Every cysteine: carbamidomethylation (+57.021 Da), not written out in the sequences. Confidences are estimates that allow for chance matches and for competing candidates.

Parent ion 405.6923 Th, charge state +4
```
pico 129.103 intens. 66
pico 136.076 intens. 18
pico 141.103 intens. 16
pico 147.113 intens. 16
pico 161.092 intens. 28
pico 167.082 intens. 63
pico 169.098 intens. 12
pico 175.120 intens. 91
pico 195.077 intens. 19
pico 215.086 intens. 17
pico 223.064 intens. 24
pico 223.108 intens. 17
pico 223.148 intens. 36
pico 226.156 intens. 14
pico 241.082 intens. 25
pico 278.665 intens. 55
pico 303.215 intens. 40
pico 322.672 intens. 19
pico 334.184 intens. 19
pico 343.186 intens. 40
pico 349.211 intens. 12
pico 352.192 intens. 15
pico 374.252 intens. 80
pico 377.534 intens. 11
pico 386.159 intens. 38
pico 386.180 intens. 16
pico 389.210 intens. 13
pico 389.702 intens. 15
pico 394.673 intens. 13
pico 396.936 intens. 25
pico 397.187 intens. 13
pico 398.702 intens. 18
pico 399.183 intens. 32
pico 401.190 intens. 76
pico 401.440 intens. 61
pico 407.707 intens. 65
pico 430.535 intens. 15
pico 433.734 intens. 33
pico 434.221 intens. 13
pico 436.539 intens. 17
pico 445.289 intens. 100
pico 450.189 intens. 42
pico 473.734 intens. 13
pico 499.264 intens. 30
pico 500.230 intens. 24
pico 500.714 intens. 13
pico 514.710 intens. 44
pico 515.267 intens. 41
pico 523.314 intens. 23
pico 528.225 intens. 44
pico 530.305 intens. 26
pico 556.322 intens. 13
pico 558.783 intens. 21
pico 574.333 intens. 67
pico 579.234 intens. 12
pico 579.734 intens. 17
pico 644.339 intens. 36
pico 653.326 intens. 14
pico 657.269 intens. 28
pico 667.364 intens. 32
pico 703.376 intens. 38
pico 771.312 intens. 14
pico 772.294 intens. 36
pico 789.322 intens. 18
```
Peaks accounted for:
y1	175.120
y4 2+	223.148
y5-H2O 2+	278.665
y2	303.215
y6-H2O 2+	343.186
y6 2+	352.192
y3	374.252
b6-H2O 2+	386.159
b3-NH3	399.183
p-H2O 4+	401.190
p-NH3 4+	401.440
y7-NH3 2+	407.707
y4	445.289
b7-H2O 2+	450.189
y8 2+	473.734
b8-H2O 2+	514.710
b4-NH3	528.225
y5-H2O	556.322
y5	574.333
b9-H2O 2+	579.234
b5-NH3	657.269
y6	703.376
b6-H2O	771.312
b6-NH3	772.294
b6	789.322
Best hit: QMREEDQEEAAKR (99%)
PTMs: none
Error: +1.9 ppm
Taxon: Homo sapiens
Neutral mass: 1618.740 Da
Order not shown by the fragments: Q1-E5

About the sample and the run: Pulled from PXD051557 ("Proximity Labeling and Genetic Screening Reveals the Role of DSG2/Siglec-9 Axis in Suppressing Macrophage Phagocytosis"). Origin (species): Homo sapiens. Conditions of this sample: strain: A375 melanoma cell line; material: cells; extract: streptavidin enrichment of biotinylated proteins. enzyme=trypsin. For these measurements the instrument was Q Exactive and fragmentation was done by HCD.